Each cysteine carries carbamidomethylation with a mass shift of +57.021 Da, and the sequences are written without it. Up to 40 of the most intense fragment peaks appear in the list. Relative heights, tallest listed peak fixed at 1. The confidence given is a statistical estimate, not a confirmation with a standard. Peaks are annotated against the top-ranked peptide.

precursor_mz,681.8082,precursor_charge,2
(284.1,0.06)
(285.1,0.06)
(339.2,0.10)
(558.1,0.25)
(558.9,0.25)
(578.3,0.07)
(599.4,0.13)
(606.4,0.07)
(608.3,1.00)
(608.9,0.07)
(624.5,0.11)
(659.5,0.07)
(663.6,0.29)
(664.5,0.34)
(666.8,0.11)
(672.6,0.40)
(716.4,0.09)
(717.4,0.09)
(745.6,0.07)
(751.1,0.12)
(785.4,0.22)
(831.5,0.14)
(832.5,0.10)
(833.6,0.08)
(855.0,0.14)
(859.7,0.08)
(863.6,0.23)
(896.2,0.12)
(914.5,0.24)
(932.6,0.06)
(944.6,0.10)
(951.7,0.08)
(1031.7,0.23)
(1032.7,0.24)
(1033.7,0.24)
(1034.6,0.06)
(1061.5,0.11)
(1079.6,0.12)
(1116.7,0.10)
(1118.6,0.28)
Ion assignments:
599.4,y4
785.4,y6
914.5,y7
1118.6,y9
608.3,y10^2+
578.3,b5
1079.6,b9
932.6,b8-18
1061.5,y8 or b9-18
672.6,precursor-18^2+
Peptide candidates:
#1 FPGFEGEWEEK[+8.0142] (99%)
Chemical formula: C58[13C]6H83N11[15N]2O20 | Calculated monoisotopic mass: 1361.6019 Da | Backbone bonds with an ion: 6 of 10

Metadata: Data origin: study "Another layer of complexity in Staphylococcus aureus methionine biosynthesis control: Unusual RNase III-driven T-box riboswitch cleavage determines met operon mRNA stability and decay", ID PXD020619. The sample derives from Staphylococcus aureus subsp. aureus str. Newman. Sample details: strain: Newman; material: cells; medium: chemically defined medium without methionine; treatment: methionine addition after methionine deprivation; dose: 10 mM methionine. The digest was prepared with trypsin. Expect fragment mass errors of up to 0.5 m/z.